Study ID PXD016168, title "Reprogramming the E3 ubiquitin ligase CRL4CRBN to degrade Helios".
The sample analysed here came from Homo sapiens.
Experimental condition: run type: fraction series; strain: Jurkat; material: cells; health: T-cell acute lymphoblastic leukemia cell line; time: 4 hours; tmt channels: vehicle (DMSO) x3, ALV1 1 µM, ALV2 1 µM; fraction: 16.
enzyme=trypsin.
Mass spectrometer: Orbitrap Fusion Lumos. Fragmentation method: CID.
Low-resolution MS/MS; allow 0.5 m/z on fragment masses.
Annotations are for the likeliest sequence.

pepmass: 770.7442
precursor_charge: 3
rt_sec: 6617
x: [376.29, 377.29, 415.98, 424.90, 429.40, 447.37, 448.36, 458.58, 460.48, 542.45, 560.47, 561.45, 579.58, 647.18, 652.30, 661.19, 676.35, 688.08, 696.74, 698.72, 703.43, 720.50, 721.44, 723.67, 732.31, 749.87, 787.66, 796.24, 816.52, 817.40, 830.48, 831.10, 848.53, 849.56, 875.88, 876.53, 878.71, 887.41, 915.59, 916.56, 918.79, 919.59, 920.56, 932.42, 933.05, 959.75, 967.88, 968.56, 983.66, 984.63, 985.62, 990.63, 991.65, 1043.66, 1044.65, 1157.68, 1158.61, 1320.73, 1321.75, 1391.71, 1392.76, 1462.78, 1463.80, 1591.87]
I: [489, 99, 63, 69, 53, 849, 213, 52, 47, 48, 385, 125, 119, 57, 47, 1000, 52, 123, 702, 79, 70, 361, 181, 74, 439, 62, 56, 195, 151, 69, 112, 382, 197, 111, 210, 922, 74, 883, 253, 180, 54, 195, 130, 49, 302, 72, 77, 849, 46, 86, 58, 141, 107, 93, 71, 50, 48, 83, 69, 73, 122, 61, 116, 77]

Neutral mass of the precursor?
A neutral mass of 2309.211 Da follows from (m/z − 1.00728) × 3.

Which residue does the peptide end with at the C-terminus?
K = lysine.

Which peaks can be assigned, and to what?
mz,ion
376.29,y1
377.29,y1 isotope
424.90,y5^2
429.40,y2-H2O
447.37,y2
448.36,y2 isotope
542.45,y3-H2O
560.47,y3
561.45,y3 isotope
579.58,b8^2
661.19,b9^2
696.74,b10^2
698.72,y10^2
703.43,b4
720.50,y4
721.44,y4 isotope
732.31,b11^2
796.24,b12^2 or y12-NH3^2
816.52,b5
817.40,b5 isotope
830.48,y5-H2O
848.53,y5
849.56,y5 isotope
875.88,b13^2
915.59,b6
916.56,b6 isotope
919.59,y6
920.56,y6 isotope
990.63,y7
991.65,y7 isotope
1043.66,b7
1044.65,b7 isotope
1157.68,b8
1320.73,b9
1321.75,b9 isotope
1391.71,b10
1462.78,b11

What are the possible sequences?
(+229.16)-EENTLVQNYAAQC(+57.02)IAK(+229.16)
Match probability: 0.99